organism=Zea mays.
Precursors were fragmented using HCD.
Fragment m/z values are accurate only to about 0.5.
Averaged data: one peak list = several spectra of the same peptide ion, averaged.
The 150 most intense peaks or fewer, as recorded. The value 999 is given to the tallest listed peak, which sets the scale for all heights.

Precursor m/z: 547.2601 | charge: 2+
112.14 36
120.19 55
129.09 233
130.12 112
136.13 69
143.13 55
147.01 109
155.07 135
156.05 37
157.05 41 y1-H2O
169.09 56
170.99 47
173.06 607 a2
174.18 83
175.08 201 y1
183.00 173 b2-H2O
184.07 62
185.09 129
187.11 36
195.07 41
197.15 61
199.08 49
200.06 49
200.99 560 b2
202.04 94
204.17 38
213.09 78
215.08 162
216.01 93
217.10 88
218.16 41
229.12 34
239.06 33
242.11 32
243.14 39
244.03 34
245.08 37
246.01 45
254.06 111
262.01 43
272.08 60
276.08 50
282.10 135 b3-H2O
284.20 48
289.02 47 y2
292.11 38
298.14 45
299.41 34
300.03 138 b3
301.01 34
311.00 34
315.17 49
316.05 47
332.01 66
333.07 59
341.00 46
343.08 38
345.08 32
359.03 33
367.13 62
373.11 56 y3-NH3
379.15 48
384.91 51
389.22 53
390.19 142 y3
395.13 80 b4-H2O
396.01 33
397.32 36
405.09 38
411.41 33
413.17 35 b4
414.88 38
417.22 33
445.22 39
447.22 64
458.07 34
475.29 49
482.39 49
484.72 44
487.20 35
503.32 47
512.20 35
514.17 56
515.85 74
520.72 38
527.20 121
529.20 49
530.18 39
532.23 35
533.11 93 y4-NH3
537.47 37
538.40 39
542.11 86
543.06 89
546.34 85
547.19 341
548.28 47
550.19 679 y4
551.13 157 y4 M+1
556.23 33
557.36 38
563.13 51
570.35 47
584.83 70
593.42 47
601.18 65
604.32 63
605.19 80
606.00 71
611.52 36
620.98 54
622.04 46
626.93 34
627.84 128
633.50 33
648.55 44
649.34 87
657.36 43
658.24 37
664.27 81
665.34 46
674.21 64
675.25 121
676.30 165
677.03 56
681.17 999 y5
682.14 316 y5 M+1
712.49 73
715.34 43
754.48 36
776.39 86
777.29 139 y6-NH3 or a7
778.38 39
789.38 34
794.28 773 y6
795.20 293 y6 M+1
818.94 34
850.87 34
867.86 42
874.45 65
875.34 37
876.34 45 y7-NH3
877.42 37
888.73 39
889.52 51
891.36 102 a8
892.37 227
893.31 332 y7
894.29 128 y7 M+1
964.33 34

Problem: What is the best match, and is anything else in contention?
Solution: EAVLMC(+57.02)TNR
Probability: 0.99

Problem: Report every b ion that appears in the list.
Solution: b2, b3 and b4.

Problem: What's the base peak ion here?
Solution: You are looking at y5 at m/z 681.17, which corresponds to the last 5 residues (MCTNR), charge 1+.